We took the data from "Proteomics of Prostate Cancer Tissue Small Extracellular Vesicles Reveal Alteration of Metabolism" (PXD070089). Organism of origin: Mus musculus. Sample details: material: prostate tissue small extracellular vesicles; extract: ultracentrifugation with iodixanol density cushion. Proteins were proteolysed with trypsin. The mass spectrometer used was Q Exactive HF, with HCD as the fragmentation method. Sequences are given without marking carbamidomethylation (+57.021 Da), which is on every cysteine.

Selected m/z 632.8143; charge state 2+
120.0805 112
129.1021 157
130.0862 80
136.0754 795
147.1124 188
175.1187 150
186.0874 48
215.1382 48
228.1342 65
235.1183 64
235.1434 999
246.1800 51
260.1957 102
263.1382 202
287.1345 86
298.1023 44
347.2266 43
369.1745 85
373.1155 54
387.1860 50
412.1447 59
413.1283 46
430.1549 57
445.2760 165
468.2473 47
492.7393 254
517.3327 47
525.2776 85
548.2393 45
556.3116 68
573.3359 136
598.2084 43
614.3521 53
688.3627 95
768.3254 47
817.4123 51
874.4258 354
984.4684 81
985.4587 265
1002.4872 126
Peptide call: YVQGEDQGQLK 0.99
Molecular formula: C54H85N15O20
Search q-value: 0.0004
Measured neutral mass: 1263.614 Da
Cleavage: one end was not made by the enzyme
Fragment annotation:
m/z 147.11: y1
m/z 260.20: y2
m/z 445.28: y4
m/z 573.34: y5
m/z 688.36: y6
m/z 817.41: y7
m/z 874.43: y8
m/z 1002.49: y9
m/z 263.14: b2
m/z 129.10: y1-18
m/z 130.09: y1-17
m/z 556.31: y5-17
m/z 984.47: y9-18
m/z 985.46: y9-17
m/z 492.74: y9-18^2
m/z 235.14: a2
m/z 186.09: int QG
m/z 228.13: int VQ
m/z 430.15: int QGED
m/z 136.08: imm Y